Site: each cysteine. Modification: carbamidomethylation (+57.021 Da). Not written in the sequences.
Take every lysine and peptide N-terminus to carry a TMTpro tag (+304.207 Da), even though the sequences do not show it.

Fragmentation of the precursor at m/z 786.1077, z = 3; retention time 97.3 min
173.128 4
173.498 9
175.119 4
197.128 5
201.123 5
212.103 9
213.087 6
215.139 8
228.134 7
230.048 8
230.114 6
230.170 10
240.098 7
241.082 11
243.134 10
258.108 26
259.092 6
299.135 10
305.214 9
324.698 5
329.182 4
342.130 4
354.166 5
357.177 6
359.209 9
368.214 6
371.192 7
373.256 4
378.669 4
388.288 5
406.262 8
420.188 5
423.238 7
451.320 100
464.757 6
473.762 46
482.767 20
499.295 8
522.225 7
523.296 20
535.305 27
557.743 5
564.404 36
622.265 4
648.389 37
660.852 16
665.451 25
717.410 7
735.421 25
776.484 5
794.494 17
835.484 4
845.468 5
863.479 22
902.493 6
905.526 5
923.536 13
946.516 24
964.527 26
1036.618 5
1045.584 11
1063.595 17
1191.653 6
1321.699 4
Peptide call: TELSQTVQELEETLK
Conf.: very strong
Mass error: -0.7 ppm
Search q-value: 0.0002
Protein match: Homer protein homolog 1 (Homer1, Q9Z214)
Residues: 259-273
Taxon: Rattus norvegicus
Measured neutral mass: 2355.301 Da
Assignments: 173.13 = int(LS-CO); 197.13 = int(TL-H2O); 201.12 = int(LS); 212.10 = int(QT-H2O); 215.14 = int(TL); 228.13 = int(VQ); 230.11 = int(QT); 240.10 = int(QE-H2O); 241.08 = int(EE-H2O); 243.13 = int(EL); 258.11 = int(QE); 259.09 = int(EE); 305.21 = whole tag; 329.18 = int(LSQ); 357.18 = int(VQE); 371.19 = int(QEL); 406.26 = b1; 451.32 = y1; 535.31 = b2; 564.40 = y2; 648.39 = b3; 665.45 = y3; 717.41 = b4-H2O; 735.42 = b4; 776.48 = y4-H2O; 794.49 = y4; 835.48 = a5; 845.47 = b5-H2O; 863.48 = b5; 905.53 = y5-H2O; 923.54 = y5; 946.52 = b6-H2O; 964.53 = b6; 1036.62 = y6; 1045.58 = b7-H2O; 1063.60 = b7; 1191.65 = b8

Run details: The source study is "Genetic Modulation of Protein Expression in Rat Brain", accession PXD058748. The sample was obtained from Rattus norvegicus. Protein digestion was performed with trypsin. The instrument in this experiment was Orbitrap Fusion; ions were fragmented by HCD.